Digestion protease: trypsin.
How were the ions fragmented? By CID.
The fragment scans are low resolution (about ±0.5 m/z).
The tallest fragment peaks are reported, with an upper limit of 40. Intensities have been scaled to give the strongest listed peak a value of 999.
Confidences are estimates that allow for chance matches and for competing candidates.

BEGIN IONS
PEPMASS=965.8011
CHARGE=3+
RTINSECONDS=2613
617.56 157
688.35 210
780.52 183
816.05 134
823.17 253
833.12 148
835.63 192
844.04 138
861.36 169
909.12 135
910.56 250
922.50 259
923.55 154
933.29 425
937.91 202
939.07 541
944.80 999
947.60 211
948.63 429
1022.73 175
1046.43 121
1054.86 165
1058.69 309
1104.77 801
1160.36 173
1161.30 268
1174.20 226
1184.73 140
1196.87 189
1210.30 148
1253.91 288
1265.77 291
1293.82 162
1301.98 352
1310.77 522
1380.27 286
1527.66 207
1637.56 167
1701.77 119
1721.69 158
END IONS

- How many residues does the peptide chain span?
  It contains 25 residues.

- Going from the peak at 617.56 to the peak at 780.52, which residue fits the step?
  The gap equals 162.96 and corresponds to tyrosine (Y), which has a residue mass of 163.06.

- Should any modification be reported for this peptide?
  Yes, record oxidation on M1 and carbamidomethylation on C8.

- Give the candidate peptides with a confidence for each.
  M(+15.99)KNNAIVC(+57.02)NIGHFDNEIEYGTLQAK
Probability correct: 0.99

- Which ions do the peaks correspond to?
  617.56 y6 | 780.52 y7 | 1022.73 y9 | 1265.77 y11 | 1527.66 y13 | 833.12 y14²⁺ | 1721.69 y15 | 861.36 y15²⁺ | 1054.86 y18²⁺ | 1104.77 y19²⁺ | 1161.30 y20²⁺ | 1196.87 y21²⁺ | 1253.91 y22²⁺ | 1310.77 y23²⁺ | 688.35 b6 | 947.60 b8 | 816.05 b14²⁺ | 937.91 b16²⁺ | 1058.69 b18²⁺ | 1210.30 b21-H2O²⁺

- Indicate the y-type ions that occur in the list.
  y6, y7, y9, y11, y13, y14, y15, y18, y19, y20, y21, y22 and y23.